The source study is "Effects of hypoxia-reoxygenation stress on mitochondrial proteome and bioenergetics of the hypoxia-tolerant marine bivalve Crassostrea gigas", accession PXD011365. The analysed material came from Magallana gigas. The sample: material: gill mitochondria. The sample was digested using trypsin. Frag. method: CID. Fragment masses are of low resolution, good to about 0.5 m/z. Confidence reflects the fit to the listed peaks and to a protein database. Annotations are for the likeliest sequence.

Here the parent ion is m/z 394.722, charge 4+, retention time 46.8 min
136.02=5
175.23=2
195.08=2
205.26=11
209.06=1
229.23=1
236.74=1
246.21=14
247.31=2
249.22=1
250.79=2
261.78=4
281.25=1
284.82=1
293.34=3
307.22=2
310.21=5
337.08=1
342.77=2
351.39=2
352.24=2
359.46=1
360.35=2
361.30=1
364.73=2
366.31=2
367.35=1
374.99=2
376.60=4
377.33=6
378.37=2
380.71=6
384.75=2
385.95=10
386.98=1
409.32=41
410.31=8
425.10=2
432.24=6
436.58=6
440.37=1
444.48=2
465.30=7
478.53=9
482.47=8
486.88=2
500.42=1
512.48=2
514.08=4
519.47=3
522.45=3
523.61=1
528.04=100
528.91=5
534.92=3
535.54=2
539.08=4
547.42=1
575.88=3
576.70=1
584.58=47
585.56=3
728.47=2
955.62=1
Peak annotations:
* 175.23 = y1
* 246.21 = y2
* 409.32 = y3
* 205.26 = y3^2+
* 522.45 = y4
* 261.78 = y4^2+
* 425.10 = y7^2+
* 539.08 = y9^2+
* 478.53 = b8^2+
* 528.04 = b9^2+
* 584.58 = b10^2+
* 136.02 = imm Y
* 410.31 = y3 isotope
* 523.61 = y4 isotope
Peptide candidates:
1. FHSQLDKVVLYAR: very strong, 99%
Modifications: none | Matched intensity: 65% | Bond coverage: 7 of 12